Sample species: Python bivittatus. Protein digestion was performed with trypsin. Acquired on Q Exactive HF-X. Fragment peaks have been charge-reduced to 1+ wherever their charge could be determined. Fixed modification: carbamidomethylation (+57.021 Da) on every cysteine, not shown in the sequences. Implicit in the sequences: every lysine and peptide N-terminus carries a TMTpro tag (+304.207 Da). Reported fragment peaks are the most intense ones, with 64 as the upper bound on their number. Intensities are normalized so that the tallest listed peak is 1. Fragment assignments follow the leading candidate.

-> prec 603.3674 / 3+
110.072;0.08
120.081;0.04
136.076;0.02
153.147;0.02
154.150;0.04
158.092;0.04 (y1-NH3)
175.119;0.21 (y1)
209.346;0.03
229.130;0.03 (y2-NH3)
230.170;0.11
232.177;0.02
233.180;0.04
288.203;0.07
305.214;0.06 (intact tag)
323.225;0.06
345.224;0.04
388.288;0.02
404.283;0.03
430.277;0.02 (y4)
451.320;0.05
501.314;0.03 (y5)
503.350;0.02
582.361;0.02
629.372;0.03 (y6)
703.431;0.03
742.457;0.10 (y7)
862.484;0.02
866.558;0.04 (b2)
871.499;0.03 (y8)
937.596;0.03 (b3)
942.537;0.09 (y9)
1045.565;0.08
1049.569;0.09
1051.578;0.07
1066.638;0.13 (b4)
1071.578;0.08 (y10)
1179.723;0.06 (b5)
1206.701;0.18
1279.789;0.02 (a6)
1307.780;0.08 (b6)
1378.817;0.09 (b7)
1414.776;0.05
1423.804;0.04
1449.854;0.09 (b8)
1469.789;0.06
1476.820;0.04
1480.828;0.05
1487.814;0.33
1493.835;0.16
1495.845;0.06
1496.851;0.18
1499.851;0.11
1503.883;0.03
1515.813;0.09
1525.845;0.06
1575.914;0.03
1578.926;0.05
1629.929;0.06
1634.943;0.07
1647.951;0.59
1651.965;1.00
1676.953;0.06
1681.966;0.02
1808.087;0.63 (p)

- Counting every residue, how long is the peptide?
  11 amino acid residues.

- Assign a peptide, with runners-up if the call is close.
  KEAELQAALAR [almost certain, 99%]